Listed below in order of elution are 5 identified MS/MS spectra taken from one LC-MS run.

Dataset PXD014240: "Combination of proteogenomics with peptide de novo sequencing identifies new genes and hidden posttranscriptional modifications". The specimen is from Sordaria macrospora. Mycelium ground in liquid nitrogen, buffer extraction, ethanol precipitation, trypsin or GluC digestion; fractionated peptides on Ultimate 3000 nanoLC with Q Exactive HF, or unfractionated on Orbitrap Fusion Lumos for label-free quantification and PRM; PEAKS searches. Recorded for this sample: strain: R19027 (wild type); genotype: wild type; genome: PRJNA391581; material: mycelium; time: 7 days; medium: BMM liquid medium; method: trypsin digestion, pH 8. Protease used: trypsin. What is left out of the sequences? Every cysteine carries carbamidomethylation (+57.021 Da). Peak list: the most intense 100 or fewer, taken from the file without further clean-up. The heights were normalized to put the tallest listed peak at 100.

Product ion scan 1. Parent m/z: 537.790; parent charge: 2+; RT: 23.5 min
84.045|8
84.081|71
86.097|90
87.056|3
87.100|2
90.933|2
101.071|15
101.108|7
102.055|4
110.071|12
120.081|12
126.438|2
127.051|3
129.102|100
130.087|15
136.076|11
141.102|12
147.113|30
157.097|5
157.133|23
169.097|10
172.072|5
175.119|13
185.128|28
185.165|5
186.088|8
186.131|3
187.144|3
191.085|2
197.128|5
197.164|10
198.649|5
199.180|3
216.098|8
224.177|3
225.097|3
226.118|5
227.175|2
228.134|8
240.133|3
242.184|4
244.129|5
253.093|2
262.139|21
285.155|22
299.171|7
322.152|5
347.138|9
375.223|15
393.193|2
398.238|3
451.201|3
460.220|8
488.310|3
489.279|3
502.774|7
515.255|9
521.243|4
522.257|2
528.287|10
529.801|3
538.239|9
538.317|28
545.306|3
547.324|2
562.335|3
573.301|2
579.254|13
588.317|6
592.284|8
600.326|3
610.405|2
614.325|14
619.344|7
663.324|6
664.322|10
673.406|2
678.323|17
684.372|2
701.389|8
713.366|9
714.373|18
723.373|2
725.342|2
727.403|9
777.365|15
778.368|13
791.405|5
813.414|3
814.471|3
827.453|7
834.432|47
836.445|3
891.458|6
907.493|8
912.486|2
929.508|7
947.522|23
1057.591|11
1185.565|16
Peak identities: 175.119 -> y1 +R, 322.152 -> y2 +M[+15.9949], 393.193 -> y3 +A, 521.243 -> y4 +Q, 592.284 -> y5 +A, 663.324 -> y6 +A, 777.365 -> y7 +N, 185.128 -> b2 +AL, 528.287 -> y5-CH4SO, 713.366 -> y7-CH4SO, 157.133 -> a2, 84.045 -> imm(Q-NH3), 86.097 -> imm(L/I), 87.056 -> imm(N), 101.071 -> imm(Q), 87.100 -> imm(L/I)+i, 186.131 -> b2+i, 778.368 -> y7+i
Candidate: ALINAAQAM[+15.9949]R, probability 99%
PTMs: oxidation on M9
Cleavages seen: 8 of 9
Likely also present: KLSQMILDK [z=2] - 147.113 -> y1, 242.184 -> b2, 262.139 -> y2, 375.223 -> y3, 488.310 -> y4, 588.317 -> b5, 619.344 -> y5, 834.432 -> y7, 929.508 -> b8, 947.522 -> y8

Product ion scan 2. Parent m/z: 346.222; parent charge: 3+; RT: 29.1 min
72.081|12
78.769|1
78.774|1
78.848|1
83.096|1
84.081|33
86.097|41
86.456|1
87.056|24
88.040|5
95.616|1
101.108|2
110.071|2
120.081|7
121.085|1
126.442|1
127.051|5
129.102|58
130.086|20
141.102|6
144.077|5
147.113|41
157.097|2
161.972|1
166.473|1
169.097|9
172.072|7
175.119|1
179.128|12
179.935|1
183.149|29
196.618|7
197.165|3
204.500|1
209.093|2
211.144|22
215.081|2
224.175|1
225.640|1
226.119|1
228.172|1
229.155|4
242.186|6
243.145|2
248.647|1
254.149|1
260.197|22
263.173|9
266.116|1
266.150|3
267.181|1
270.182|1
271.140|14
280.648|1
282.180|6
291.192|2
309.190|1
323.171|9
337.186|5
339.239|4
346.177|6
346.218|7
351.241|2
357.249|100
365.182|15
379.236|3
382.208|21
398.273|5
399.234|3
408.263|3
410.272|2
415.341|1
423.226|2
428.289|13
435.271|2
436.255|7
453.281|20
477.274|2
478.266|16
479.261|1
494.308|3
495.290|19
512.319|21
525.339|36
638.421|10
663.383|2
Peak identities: 147.113 -> y1 +K, 260.197 -> y2 +L, 357.249 -> y3 +P, 179.128 -> y3(2+), 428.289 -> y4 +A, 525.339 -> y5 +P, 263.173 -> y5(2+), 638.421 -> y6 +L, 172.072 -> b2 +NG, 271.140 -> b3 +V, 399.234 -> b4 +K, 512.319 -> b5 +L, 129.102 -> y1-H2O, 130.086 -> y1-NH3, 242.186 -> y2-H2O, 339.239 -> y3-H2O, 382.208 -> b4-NH3, 494.308 -> b5-H2O, 495.290 -> b5-NH3, 663.383 -> b7-NH3, 87.056 -> a1, 144.077 -> a2, 243.145 -> a3, 141.102 -> int(PA-CO), 157.097 -> int(GV), 169.097 -> int(PA), 183.149 -> int(LP-CO), 211.144 -> int(LP), 228.172 -> int(VK), 266.150 -> int(PAP), 282.180 -> int(LPA), 379.236 -> int(LPAP), 398.273 -> int(GVKL), 72.081 -> imm(V), 84.081 -> imm(K-NH3), 86.097 -> imm(L/I), 101.108 -> imm(K)
Candidate: NGVKLPAPLK, probability 99%
PTMs: none
Cleavages seen: 8 of 9

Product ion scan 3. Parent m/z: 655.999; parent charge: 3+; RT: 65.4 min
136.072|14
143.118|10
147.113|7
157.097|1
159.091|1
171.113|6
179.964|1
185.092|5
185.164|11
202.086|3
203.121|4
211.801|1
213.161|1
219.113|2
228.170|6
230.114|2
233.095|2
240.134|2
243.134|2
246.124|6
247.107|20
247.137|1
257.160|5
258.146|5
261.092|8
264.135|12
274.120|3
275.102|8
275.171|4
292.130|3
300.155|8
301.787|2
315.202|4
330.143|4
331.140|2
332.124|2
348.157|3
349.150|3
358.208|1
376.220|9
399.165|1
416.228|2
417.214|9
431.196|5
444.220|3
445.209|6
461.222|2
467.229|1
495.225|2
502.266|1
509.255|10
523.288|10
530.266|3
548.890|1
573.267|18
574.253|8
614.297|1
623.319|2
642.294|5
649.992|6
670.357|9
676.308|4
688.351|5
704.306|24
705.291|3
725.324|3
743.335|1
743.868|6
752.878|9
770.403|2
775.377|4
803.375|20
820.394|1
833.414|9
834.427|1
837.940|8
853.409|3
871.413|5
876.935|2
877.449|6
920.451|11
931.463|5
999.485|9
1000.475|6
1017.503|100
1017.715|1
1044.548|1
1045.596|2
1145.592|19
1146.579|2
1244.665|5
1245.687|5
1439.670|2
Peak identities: 147.113 -> y1 +K, 275.171 -> y2 +Q, 376.220 -> y3 +T, 523.288 -> y4 +F, 670.357 -> y5 +F, 833.414 -> y6 +Y, 417.214 -> y6(2+), 920.451 -> y7 +S, 1017.503 -> y8 +P, 509.255 -> y8(2+), 1145.592 -> y9 +K, 1244.665 -> y10 +V, 688.351 -> y11(2+) +M, 752.878 -> y12(2+) +E, 837.940 -> y14(2+) +GL, 292.130 -> b2 +QY, 349.150 -> b3 +G, 257.160 -> y2-H2O, 258.146 -> y2-NH3, 358.208 -> y3-H2O, 999.485 -> y8-H2O, 1000.475 -> y8-NH3, 743.868 -> y12-H2O(2+), 274.120 -> b2-H2O, 275.102 -> b2-NH3, 331.140 -> b3-H2O, 332.124 -> b3-NH3, 444.220 -> b4-H2O, 445.209 -> b4-NH3, 573.267 -> b5-H2O, 574.253 -> b5-NH3, 704.306 -> b6-H2O, 705.291 -> b6-NH3, 803.375 -> b7-H2O, 931.463 -> b8-H2O, 264.135 -> a2, 649.992 -> p-H2O(3+), 143.118 -> int(GL-CO), 157.097 -> int(PS-CO), 171.113 -> int(GL), 185.092 -> int(PS), 228.170 -> int(VK), 230.114 -> int(TQ), 233.095 -> int(EM-CO), 243.134 -> int(LE), 261.092 -> int(EM), 300.155 -> int(GLE), 330.143 -> int(PSY-H2O), 348.157 -> int(PSY), 431.196 -> int(GLEM), 495.225 -> int(PSYF), 642.294 -> int(PSYFF), 743.335 -> int(PSYFFT)
Candidate: QYGLEMVKPSYFFTQK, probability 99%
PTMs: none
Cleavages seen: 14 of 15

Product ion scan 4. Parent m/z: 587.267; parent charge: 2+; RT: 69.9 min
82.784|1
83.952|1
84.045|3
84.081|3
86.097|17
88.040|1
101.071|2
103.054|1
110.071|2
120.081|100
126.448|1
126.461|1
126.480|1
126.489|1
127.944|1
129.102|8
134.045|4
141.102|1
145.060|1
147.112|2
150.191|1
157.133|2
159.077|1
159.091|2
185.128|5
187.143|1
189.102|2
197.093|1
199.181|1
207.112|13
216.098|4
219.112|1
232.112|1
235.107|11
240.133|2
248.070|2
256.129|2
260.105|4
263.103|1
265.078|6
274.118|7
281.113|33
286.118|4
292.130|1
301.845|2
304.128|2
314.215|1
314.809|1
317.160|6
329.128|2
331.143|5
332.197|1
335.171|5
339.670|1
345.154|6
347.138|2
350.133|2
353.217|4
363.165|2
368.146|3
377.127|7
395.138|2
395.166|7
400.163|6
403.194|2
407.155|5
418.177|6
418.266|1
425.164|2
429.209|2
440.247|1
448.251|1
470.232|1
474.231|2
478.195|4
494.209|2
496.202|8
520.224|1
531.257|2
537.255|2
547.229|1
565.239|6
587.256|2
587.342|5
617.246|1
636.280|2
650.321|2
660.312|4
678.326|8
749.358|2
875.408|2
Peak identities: 134.045 -> y1 +D, 281.113 -> y2 +F, 368.146 -> y3 +S, 425.164 -> y4 +G, 496.202 -> y5 +A, 235.107 -> b2 +FS, 395.138 -> b3 +C, 494.209 -> b4 +V, 565.239 -> b5 +A, 678.326 -> b6 +L, 749.358 -> b7 +A, 263.103 -> y2-H2O, 350.133 -> y3-H2O, 407.155 -> y4-H2O, 478.195 -> y5-H2O, 377.127 -> b3-H2O, 547.229 -> b5-H2O, 660.312 -> b6-H2O, 875.408 -> b9-H2O, 207.112 -> a2, 145.060 -> int(GS), 157.133 -> int(AL-CO), 185.128 -> int(AL), 216.098 -> int(AGS), 232.112 -> int(CV-CO), 248.070 -> int(SC), 260.105 -> int(CV), 274.118 -> int(GSF-H2O), 292.130 -> int(GSF), 329.128 -> int(SCV-H2O), 331.143 -> int(CVA), 347.138 -> int(SCV), 363.165 -> int(AGSF), 418.177 -> int(SCVA), 86.097 -> imm(L/I), 88.040 -> imm(D), 120.081 -> imm(F)
Candidate: FSCVALAGSFD, probability 99%
PTMs: only the fixed ones
Cleavages seen: 9 of 10

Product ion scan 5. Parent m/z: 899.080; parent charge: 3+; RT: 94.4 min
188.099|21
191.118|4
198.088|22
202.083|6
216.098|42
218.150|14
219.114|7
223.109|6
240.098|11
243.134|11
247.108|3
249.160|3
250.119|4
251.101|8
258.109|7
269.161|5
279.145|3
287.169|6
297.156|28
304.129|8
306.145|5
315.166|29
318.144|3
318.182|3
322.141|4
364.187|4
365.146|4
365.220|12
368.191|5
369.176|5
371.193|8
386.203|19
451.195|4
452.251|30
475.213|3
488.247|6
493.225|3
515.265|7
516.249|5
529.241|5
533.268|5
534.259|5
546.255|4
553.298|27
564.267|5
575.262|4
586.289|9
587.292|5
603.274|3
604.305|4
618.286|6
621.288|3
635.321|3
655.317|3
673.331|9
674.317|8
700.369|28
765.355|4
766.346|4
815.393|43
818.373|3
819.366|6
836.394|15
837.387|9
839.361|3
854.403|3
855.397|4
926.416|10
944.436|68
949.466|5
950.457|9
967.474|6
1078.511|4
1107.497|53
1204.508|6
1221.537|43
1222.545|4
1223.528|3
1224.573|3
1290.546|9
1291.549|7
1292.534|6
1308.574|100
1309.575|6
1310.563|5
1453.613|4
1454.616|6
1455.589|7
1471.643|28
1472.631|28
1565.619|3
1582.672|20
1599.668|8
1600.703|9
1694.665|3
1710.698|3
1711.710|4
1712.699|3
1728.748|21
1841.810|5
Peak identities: 218.150 -> y2 +AK, 365.220 -> y3 +F, 452.251 -> y4 +S, 553.298 -> y5 +T, 700.369 -> y6 +F, 815.393 -> y7 +D, 944.436 -> y8 +E, 1107.497 -> y9 +Y, 1221.537 -> y10 +N, 1308.574 -> y11 +S, 1471.643 -> y12 +Y, 1599.668 -> y13 +Q, 1728.748 -> y14 +E, 1841.810 -> y15 +L, 216.098 -> b2 +NT, 315.166 -> b3 +V, 386.203 -> b4 +A, 533.268 -> b5 +F, 604.305 -> b6 +A, 854.403 -> b8 +SY, 967.474 -> b9 +L, 1224.573 -> b11 +EQ, 926.416 -> y8-H2O, 1204.508 -> y10-NH3, 1290.546 -> y11-H2O, 1453.613 -> y12-H2O, 1454.616 -> y12-NH3, 1582.672 -> y13-NH3, 1710.698 -> y14-H2O, 1711.710 -> y14-NH3, 198.088 -> b2-H2O, 297.156 -> b3-H2O, 368.191 -> b4-H2O, 369.176 -> b4-NH3, 515.265 -> b5-H2O, 516.249 -> b5-NH3, 586.289 -> b6-H2O, 673.331 -> b7-H2O, 674.317 -> b7-NH3, 836.394 -> b8-H2O, 837.387 -> b8-NH3, 949.466 -> b9-H2O, 950.457 -> b9-NH3, 1078.511 -> b10-H2O, 287.169 -> a3, 191.118 -> int(AF-CO), 202.083 -> int(SN), 219.114 -> int(AF), 223.109 -> int(SY-CO), 240.098 -> int(EQ-H2O), 243.134 -> int(LE), 251.101 -> int(SY), 258.109 -> int(EQ), 304.129 -> int(ASY-H2O), 306.145 -> int(FAS), 318.182 -> int(VAF), 322.141 -> int(ASY), 364.187 -> int(SYL), 365.146 -> int(YSN), 371.193 -> int(LEQ), 493.225 -> int(SYLE), 534.259 -> int(YLEQ), 587.292 -> b6-H2O+i, 1222.545 -> y10+i, 1291.549 -> y11-H2O+i, 1309.575 -> y11+i, 1712.699 -> y14-NH3+i
Candidate: NTVAFASYLEQYSNYEDFTSFAK, probability 99%
PTMs: none
Cleavages seen: 19 of 22